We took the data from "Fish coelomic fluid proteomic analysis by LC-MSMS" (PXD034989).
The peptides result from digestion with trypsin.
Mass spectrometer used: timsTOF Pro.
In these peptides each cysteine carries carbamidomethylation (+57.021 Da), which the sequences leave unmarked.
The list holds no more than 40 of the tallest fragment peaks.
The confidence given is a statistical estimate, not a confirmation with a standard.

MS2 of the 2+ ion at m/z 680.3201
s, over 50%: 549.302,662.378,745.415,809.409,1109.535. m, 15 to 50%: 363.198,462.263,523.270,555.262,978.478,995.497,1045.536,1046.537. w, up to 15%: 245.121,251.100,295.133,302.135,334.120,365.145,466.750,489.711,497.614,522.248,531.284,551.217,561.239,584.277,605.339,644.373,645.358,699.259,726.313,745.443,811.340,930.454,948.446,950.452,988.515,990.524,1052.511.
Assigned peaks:
m/z 363.198: y3 +TSR
m/z 462.263: y4 +V
m/z 549.302: y5 +S
m/z 662.378: y6 +L
m/z 809.409: y7 +M(+15.99)
m/z 995.497: y8 +W
m/z 1052.511: y9 +G
m/z 1109.535: y10 +G
m/z 555.262: y10++
m/z 251.100: b2 +SY
m/z 365.145: b4 +GG
m/z 551.217: b5 +W
m/z 811.340: b7 +M(+15.99)L
m/z 245.121: y2-NH3
m/z 531.284: y5-H2O
m/z 644.373: y6-H2O
m/z 645.358: y6-NH3
m/z 745.415: y7-CH4SO
m/z 978.478: y8-NH3
m/z 988.515: y9-CH4SO
m/z 1045.536: y10-CH4SO
m/z 523.270: y10-CH4SO++
m/z 334.120: int. WM(+15.99)
m/z 1046.537: y10-CH4SO M+1
First choice: SYGGWM(+15.99)LSVTSR (0.99)
Modifications: oxidation on M6; Chemical formula: C59H90N16O19S; Monoisotopic mass: 1358.6289 Da; Precursor error: -2.4 ppm; Explained intensity: 83%; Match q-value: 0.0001; Neutral mass: 1358.626 Da; Order taken from the database: S1-Y2, T10-R12